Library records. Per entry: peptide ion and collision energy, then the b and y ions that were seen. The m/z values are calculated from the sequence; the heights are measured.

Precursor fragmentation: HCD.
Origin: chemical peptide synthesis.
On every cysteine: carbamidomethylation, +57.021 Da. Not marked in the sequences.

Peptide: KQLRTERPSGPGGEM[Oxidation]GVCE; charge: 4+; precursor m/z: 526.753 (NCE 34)
148.060|38(y1) 308.091|100(y2) 436.577|2(b12^3) 455.585|8(b13^3) 456.772|2(b7^2)
498.599|42(b14^3) 547.611|44(b15^3) 566.618|21(b16^3) 577.325|3(b10^2) 654.363|8(b12^2)
682.873|19(b13^2) 747.395|88(b14^2) 820.912|19(b15^2) 849.423|68(b16^2) 898.957|6(b17^2)

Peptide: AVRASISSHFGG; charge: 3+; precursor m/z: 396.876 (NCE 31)
133.061|3(y2) 164.111|1(b3^2) 171.113|5(b2) 243.145|7(b5^2) 280.129|8(y3)
296.130|5(y6^2) 327.214|12(b3) 343.203|3(b7^2) 398.251|8(b4) 417.188|20(y4)
485.283|100(b5) 504.220|14(y5) 509.757|7(y10^2) 559.291|7(y11^2) 591.252|38(y6)
598.367|11(b6) 704.336|2(y7) 772.431|2(b8)

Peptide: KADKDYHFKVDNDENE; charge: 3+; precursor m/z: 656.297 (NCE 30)
148.060|61(y1) 200.139|9(b2) 262.103|55(y2) 315.166|18(b3) 429.709|17(b7^2)
443.261|7(b4) 503.243|15(b8^2) 558.288|27(b5) 567.291|6(b9^2) 616.825|17(b10^2)
674.338|27(b11^2) 721.352|12(b6) 731.360|21(b12^2) 788.873|76(b13^2) 826.863|6(y13^2)
853.394|100(b14^2) 858.410|15(b7) 910.416|28(b15^2) 962.406|7(y8) 1005.479|12(b8)

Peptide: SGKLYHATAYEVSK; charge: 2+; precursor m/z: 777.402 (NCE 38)
145.061|8(b2) 147.113|47(y1) 234.145|100(y2) 273.156|30(b3) 333.213|35(y3)
379.203|8(b7^2) 386.240|75(b4) 429.727|8(b8^2) 462.256|13(y4) 465.246|9(b9^2)
503.254|10(y9^2) 546.777|6(b10^2) 549.303|18(b5) 611.299|7(b11^2) 625.319|17(y5)
641.327|6(y11^2) 686.362|24(b6) 696.356|10(y6) 757.399|21(b7) 797.404|18(y7)
858.447|11(b8) 868.441|25(y8) 929.484|18(b9) 1005.500|26(y9) 1092.547|14(b10)
1168.563|7(y10) 1221.590|22(b11)

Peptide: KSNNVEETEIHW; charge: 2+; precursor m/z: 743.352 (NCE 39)
205.097|8(y1) 216.134|6(b2) 330.177|9(b3) 342.156|100(y2) 444.220|5(b4)
455.240|9(y3) 543.289|9(b5) 584.283|3(y4) 672.331|6(b6) 685.330|3(y5)
801.374|6(b7) 814.373|2(y6) 902.421|5(b8) 943.416|4(y7) 1031.464|12(b9)
1042.484|1(y8) 1144.548|3(b10)

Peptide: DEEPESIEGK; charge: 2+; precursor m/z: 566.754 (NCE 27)
147.113|1(y1) 204.134|8(y2) 245.077|60(b2) 333.177|9(y3) 374.119|19(b3)
380.198|24(y7^2) 444.719|1(y8^2) 446.261|3(y4) 533.293|9(y5) 662.336|5(y6)
759.388|100(y7) 888.431|19(y8)

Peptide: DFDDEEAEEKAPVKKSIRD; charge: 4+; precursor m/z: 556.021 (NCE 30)
263.103|15(b2) 309.682|3(y5^2) 373.730|3(y6^2) 378.130|3(b3) 471.790|6(y8^2)
490.262|6(y4) 490.947|5(y13^3) 507.309|5(y9^2) 533.962|6(y14^3) 576.976|12(y15^3)
615.318|34(y16^3) 618.357|7(y5) 635.878|9(y11^2) 653.660|100(y17^3) 700.399|10(y12^2)
702.683|2(y18^3) 735.917|15(y13^2) 746.452|2(y6) 800.439|10(y14^2) 864.960|3(y15^2)
942.573|3(y8)

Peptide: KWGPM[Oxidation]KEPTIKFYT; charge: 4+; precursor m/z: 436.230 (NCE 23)
120.066|100(y1) 308.649|3(b5^2) 315.182|3(b2) 336.192|3(y5^2) 357.848|9(b9^3)
372.203|7(b3) 376.210|3(y9^3) 437.218|36(b7^2) 469.256|3(b4) 485.744|14(b8^2)
487.264|17(b12^3) 536.268|52(b9^2) 541.618|93(b13^3) 558.292|34(y4) 592.810|10(b10^2)
616.291|5(b5) 656.858|19(b11^2) 671.376|21(y5) 730.392|7(b12^2) 744.386|3(b6)
873.429|2(b7)

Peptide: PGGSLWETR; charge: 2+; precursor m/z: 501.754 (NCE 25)
155.081|20(b2) 175.119|4(y1) 212.103|11(b3) 276.167|23(y2) 299.135|11(b4)
405.209|11(y3) 412.219|9(b5) 591.289|38(y4) 598.298|4(b6) 704.373|18(y5)
727.341|9(b7) 791.405|9(y6) 828.389|1(b8) 848.426|41(y7) 905.448|100(y8)

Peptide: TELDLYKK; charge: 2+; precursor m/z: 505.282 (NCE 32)
147.113|14(y1) 231.098|85(b2) 275.208|26(y2) 344.182|3(b3) 390.237|5(y6^2)
438.271|19(y3) 454.758|3(y7^2) 459.209|7(b4) 551.355|29(y4) 572.293|2(b5)
666.382|42(y5) 735.356|1(b6) 779.466|100(y6) 908.509|15(y7)

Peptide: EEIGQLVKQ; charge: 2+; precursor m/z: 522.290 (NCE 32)
147.076|33(y1) 259.092|48(b2) 275.171|100(y2) 374.240|26(y3) 487.324|24(y4)
615.382|7(y5) 670.341|5(b6) 672.404|67(y6) 785.488|27(y7)

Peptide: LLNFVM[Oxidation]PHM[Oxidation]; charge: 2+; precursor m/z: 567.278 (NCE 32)
166.053|17(y1) 227.175|45(b2) 303.112|35(y2) 341.218|26(b3) 397.172|3(y6^2)
400.165|100(y3) 454.194|2(y7^2) 488.287|3(b4) 510.736|3(y8^2) 547.200|24(y4)
646.269|42(y5) 793.337|29(y6) 907.380|56(y7) 1020.464|6(y8)

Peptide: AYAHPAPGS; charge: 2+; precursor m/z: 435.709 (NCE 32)
106.050|38(y1) 163.071|2(y2) 235.108|11(b2) 260.124|100(y3) 270.632|2(b5^2)
306.150|23(b6^2) 331.161|2(y4) 354.677|2(b7^2) 428.214|25(y5) 443.204|57(b4)
540.257|30(b5) 565.273|3(y6) 611.294|78(b6) 636.310|13(y7) 765.368|14(b8)
799.373|6(y8)